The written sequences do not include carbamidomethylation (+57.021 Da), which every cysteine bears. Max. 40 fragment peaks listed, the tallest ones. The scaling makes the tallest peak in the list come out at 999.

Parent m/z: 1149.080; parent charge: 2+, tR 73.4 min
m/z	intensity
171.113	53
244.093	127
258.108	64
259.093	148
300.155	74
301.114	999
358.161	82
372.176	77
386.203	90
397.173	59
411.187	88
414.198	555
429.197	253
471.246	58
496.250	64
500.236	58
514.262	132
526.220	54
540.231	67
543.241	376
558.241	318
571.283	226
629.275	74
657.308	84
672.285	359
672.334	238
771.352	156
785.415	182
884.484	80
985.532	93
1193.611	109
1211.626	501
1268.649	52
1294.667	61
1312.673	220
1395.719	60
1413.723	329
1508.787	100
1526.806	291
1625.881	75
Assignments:
| m/z | ion |
|---|---|
| 514.26 | y4 |
| 571.28 | y5 |
| 672.33 | y6 |
| 785.42 | y7 |
| 884.48 | y8 |
| 985.53 | y9 |
| 1211.63 | y11 |
| 1312.67 | y12 |
| 1413.72 | y13 |
| 1526.81 | y14 |
| 1625.88 | y15 |
| 244.09 | b2 |
| 301.11 | b3 |
| 414.20 | b4 |
| 543.24 | b5 |
| 672.29 | b6 |
| 771.35 | b7 |
| 496.25 | y4-H2O |
| 1193.61 | y11-H2O |
| 1294.67 | y12-H2O |
| 1395.72 | y13-H2O |
| 1508.79 | y14-H2O |
| 386.20 | a4 |
| 171.11 | internal-GL |
| 259.09 | internal-EE |
| 300.16 | internal-EGL |
| 358.16 | internal-EEV |
| 372.18 | internal-LEE |
| 429.20 | internal-EGLE |
| 471.25 | internal-LEEV |
Candidate: (carb)-AEGLEEVLTTPETVLTGHTEK
Reliability: 0.99
Formula: C98H161N25O38; Cleavages seen: 15 of 20; From protein: Coronin-7 (CORO7, P57737); Residues: 576-596; Organism: Homo sapiens; Observed mass: 2296.145 Da; Residues the ladder does not order: A1-E2, P11-E12, H18-K21

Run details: The sample was sourced from Homo sapiens. Sample details: clinical group: histologically normal; time: adult; material: CD4+ T cells; extract: basic reversed-phase peptide fractionation; method: basic reversed-phase fractionation, LTQ Orbitrap Elite; fraction: 06. Precursors were fragmented using HCD.